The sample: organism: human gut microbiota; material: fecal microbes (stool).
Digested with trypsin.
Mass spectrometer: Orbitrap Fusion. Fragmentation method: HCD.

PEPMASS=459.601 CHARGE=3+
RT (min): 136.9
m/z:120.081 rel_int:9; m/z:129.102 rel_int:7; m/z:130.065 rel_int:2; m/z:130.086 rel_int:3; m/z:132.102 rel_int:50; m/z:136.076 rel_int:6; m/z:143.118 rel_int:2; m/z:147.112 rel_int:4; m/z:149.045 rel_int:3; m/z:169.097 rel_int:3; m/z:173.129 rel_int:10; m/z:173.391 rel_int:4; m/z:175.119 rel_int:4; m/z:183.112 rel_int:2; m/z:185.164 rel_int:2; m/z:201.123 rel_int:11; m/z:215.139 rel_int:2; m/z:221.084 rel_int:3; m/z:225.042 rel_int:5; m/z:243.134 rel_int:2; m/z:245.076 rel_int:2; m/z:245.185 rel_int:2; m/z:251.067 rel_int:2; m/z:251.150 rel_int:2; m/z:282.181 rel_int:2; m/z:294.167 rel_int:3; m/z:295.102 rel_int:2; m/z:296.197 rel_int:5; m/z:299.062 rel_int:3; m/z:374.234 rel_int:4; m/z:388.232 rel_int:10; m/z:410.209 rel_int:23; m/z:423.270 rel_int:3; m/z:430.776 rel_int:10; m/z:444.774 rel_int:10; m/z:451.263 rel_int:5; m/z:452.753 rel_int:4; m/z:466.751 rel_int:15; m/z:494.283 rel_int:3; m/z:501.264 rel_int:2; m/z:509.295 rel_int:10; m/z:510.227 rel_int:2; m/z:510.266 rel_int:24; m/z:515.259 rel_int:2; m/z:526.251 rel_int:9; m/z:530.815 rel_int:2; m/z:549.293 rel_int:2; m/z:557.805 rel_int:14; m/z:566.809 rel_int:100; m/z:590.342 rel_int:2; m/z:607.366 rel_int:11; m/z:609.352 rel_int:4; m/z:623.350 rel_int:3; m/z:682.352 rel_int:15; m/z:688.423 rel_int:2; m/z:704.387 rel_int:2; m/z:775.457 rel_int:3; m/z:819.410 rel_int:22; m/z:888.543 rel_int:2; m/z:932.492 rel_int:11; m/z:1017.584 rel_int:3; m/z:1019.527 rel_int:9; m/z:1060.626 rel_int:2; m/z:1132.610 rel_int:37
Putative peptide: LSLHRPALEDLL
Confidence: 99%
Close rivals: n/a
Molecular formula: C62H105N17O18
Theoretical neutral mass: 1375.7823 Da
Backbone bonds with an ion: 8 of 11
Precursor neutral mass: 1375.781 Da
Order not shown by the fragments: L1-S2, L3-H4, P6-A7
Ion assignments: 132.102 y1; 245.185 y2; 201.123 b2; 451.263 b4; 607.366 b5; 775.457 b7; 388.232 b7++; 888.543 b8; 444.774 b8++; 1017.584 b9; 509.295 b9++; 1132.610 b10; 566.809 b10++; 623.350 b11++; 183.112 b2-H2O; 296.197 b3-H2O; 590.342 b5-NH3; 557.805 b10-H2O++; 173.129 a2; 423.270 a4; 169.097 internal-PA; 215.139 internal-LE-CO; 243.134 internal-LE; 245.076 internal-ED; 251.150 internal-LH; 282.181 internal-PAL; 294.167 internal-HR; 494.283 internal-SLHR; 526.251 internal-PALED